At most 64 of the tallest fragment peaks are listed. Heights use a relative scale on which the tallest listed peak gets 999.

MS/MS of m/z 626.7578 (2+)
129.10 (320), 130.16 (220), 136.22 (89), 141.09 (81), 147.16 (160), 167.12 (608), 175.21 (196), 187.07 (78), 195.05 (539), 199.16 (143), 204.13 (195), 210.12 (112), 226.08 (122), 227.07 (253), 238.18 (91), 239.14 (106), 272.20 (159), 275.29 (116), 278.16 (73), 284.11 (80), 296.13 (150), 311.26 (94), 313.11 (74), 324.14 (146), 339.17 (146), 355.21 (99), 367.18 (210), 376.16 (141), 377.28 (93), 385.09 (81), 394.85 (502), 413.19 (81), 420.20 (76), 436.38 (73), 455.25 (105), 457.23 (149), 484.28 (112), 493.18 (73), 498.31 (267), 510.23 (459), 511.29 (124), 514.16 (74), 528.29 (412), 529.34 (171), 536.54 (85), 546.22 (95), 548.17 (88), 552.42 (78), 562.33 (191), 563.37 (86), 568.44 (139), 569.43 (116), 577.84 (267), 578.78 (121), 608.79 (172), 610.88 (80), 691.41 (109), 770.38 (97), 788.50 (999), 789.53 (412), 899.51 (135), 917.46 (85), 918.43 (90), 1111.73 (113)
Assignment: AS(+79.97)PEPEGETAGK (0.99)
Mods: phosphorylation on S2 | Calculated mass: 1251.5020 Da | Error: -0.8 ppm | Share of listed intensity explained: 38% | Protein's organism: Mus musculus
Assigned peaks:
m/z 129.10: y1-18
m/z 141.09: b2-98
m/z 147.16: y1
m/z 187.07: y2-17
m/z 204.13: y2
m/z 238.18: b3-98
m/z 239.14: b2
m/z 275.29: y3
m/z 367.18: b4-98
m/z 376.16: y4
m/z 394.85: y8^2+
m/z 562.33: y6
m/z 563.37: y6 M+1
m/z 577.84: parent-98^2+
m/z 691.41: y7
m/z 770.38: y8-18
m/z 788.50: y8
m/z 789.53: y8 M+1
m/z 917.46: y9

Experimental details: The sample is from Mus musculus. Source instrument: Orbitrap Fusion Lumos. Fragments were measured at unit resolution, so match them within 0.5 m/z.